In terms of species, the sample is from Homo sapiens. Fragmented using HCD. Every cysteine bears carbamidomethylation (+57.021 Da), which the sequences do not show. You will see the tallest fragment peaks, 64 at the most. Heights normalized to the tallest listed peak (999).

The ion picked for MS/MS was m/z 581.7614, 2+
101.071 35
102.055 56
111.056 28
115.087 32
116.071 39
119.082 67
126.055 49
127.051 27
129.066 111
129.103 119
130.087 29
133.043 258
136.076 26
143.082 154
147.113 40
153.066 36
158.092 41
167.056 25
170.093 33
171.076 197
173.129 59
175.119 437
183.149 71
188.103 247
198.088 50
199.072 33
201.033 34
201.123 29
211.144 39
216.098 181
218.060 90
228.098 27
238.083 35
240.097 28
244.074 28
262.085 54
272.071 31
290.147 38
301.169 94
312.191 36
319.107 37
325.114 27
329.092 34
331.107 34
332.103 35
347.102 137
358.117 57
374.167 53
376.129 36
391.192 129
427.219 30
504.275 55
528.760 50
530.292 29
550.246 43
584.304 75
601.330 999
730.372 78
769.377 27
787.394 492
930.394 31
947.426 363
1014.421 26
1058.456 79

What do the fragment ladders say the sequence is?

Precursor (2+) at m/z 581.7614: neutral mass 1161.508 Da.

Stepping through the y ions from the C-terminus, beginning from water plus a proton (19.018):
y1 175.119: +156.101 = R
y2 290.147: +115.028 = D
y3 391.192: +101.045 = T
y4 504.275: +113.083 = L/I
y5 601.330: +97.055 = P
y6 730.372: +129.042 = E
y7 787.394: +57.022 = G
y8 947.426: +160.032 = C(+57.02)
Final y -> MH+: 215.09 = maybe N + T, or Q + S; order not shown

b series, read from the N-terminus, starting from a proton (1.007):
b2 216.098: +215.091 = maybe N + T, or Q + S; order not shown
b3 376.129: +160.031 = C(+57.02)

These steps get as far as (215.091 Da)CGEPLTDR, leaving the gaps open. L is written for L/I.

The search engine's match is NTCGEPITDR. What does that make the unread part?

NT accounts for the 215.091 gap (calc. 215.091).
Total: 1161.508 Da calculated, 1161.508 Da from the precursor.

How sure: 0.99
Peak labels: 175.119 y1, 290.147 y2, 391.192 y3, 504.275 y4, 601.330 y5, 301.169 y5(2+), 730.372 y6, 787.394 y7, 947.426 y8, 216.098 b2, 376.129 b3, 158.092 y1-NH3, 374.167 y3-NH3, 584.304 y5-NH3, 769.377 y7-H2O, 930.394 y8-NH3, 198.088 b2-H2O, 199.072 b2-NH3, 358.117 b3-H2O, 188.103 a2, 183.149 internal PI-CO, 211.144 internal PI, 218.060 internal CG, 244.074 internal TC-H2O, 262.085 internal TC, 312.191 internal PIT, 319.107 internal TCG, 329.092 internal CGE-H2O, 347.102 internal CGE, 427.219 internal PITD, 102.055 imm(E), 133.043 imm(C(cam))